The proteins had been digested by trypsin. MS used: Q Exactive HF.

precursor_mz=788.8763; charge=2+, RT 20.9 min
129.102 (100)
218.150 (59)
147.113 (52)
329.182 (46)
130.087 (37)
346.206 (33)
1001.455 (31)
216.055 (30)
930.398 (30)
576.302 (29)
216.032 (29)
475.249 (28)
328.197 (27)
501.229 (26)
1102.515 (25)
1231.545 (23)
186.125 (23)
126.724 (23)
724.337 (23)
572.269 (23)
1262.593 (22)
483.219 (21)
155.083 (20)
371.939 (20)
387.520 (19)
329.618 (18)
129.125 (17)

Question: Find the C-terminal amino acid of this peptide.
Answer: K, that is, lysine.

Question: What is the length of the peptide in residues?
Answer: Number of residues: 15.

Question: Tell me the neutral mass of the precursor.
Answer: With 1.00728 as the proton mass, (m/z − 1.00728) × 2 = 1575.738 Da.

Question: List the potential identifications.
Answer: KGEGEATEQATEQAK
Match confidence: 99%

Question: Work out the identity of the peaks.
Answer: y1-H2O (129.102), y1-NH3 (130.087), y1 (147.113), b2 (186.125), y2 (218.150), y3-H2O (328.197), y3-NH3 (329.182), y3 (346.206), y4 (475.249), b5-H2O (483.219), b5 (501.229), b6 (572.269), y5 (576.302), b9 (930.398), b10 (1001.455), b11 (1102.515), b12 (1231.545), y12 (1262.593)

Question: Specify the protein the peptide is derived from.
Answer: Glutathione peroxidase (NFIA_065020, A1D6J4, Neosartorya fischeri), residues 179 to 193.

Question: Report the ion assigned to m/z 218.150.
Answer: What appears at m/z 218.150 is y2, namely the last 2 residues (AK), charge 1+.

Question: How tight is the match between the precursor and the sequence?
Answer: Theoretical m/z 788.8761; mass error +0.3 ppm.